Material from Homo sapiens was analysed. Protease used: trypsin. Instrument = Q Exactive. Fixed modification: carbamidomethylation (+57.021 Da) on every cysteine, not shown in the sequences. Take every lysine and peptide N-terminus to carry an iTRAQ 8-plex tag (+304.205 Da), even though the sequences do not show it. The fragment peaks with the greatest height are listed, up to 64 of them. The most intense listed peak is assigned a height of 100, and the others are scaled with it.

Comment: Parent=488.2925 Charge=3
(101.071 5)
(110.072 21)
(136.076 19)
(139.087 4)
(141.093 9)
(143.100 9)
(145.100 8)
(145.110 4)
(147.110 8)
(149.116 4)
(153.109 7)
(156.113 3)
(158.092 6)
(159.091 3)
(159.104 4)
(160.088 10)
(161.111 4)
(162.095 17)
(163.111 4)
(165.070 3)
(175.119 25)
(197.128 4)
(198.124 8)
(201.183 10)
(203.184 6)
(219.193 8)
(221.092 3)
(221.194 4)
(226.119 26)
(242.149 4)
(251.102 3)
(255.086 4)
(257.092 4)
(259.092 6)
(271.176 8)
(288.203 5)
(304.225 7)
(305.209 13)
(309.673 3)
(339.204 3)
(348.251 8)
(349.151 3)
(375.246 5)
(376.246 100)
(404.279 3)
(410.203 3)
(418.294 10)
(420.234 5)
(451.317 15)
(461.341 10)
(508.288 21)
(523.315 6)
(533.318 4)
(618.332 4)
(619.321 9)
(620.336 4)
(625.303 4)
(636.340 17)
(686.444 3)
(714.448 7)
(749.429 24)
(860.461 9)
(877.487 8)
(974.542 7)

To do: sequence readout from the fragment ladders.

A precursor at m/z 488.2925 with charge 3+ means a neutral mass of 1461.856 Da.

Series: y; read from: C-terminus; start: water plus a proton (19.018):
y1 175.119: +156.101 = R
y2 288.203: +113.084 = L/I
y4 508.288: +220.085 = maybe G + Y; order not shown
y5 636.340: +128.052 = Q
y6 749.429: +113.089 = L/I
y7 877.487: +128.058 = Q
y8 974.542: +97.055 = P
Subtracting the last y ion from MH+: 488.32 = maybe A + L/I, after taking off the terminal +304.21; order not shown

For the b series, read from the N-terminus and start from a proton (1.007):
b1 376.246: +375.239 = A with the terminal +304.21
b 714.448: +338.202 = residues not identified by this step

b 376.246 plus y 974.542 differs from the neutral mass plus two protons by 113.08 = L/I

Partial sequence: ALPQLQ{220.085}LR. Mass does not tell L from I, so L stands for either.

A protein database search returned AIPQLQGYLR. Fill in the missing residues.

GY weighs 220.085, for the gap of 220.085.
The whole peptide comes to 1461.861 Da, against 1461.856 measured.

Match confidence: 99%
Fragment assignments:
101.07 → Imm-Q
136.08 → Imm-Y
158.09 → y1-NH3
175.12 → y1
198.12 → internal PQ-CO
221.09 → internal GY
226.12 → internal PQ
242.15 → internal QL
271.18 → y2-NH3
288.20 → y2
339.20 → internal IPQ
348.25 → a1
349.15 → internal QGY
376.25 → b1
461.34 → a2
508.29 → y4
619.32 → y5-NH3
636.34 → y5
714.45 → b4
749.43 → y6
860.46 → y7-NH3
877.49 → y7
974.54 → y8